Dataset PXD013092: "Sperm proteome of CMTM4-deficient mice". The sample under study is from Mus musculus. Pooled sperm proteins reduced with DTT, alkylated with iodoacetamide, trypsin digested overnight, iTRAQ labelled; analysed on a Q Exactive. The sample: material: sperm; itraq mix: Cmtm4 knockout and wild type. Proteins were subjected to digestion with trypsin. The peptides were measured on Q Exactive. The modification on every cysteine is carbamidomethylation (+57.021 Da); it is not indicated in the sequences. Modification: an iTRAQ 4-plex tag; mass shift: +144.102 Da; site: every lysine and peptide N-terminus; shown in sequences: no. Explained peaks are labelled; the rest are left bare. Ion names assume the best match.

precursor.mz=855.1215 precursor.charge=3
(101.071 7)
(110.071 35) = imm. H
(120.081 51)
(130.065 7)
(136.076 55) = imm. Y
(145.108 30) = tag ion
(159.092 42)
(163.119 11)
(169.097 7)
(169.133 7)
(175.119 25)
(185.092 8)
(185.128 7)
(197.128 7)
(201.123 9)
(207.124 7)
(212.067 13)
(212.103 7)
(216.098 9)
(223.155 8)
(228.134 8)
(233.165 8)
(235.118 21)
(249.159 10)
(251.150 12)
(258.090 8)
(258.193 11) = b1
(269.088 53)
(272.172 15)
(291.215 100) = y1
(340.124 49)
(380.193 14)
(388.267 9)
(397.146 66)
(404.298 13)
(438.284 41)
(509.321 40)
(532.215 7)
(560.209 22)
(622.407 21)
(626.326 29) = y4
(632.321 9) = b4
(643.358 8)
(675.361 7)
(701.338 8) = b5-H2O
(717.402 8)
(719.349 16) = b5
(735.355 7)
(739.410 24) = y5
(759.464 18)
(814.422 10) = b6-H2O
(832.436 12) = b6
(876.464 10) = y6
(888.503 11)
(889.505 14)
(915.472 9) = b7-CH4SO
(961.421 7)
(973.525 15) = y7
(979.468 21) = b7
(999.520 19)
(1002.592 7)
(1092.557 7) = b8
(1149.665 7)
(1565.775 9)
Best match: LMNESLM(+15.99)LVTALNPHIGYDK
Probability correct: 99%
Modifications: oxidation on M7
Error: -0.1 ppm
Backbone bonds with an ion: 11 of 19
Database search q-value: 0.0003
Stretches of unproven order: M2-E4, V9-N13, G17-D19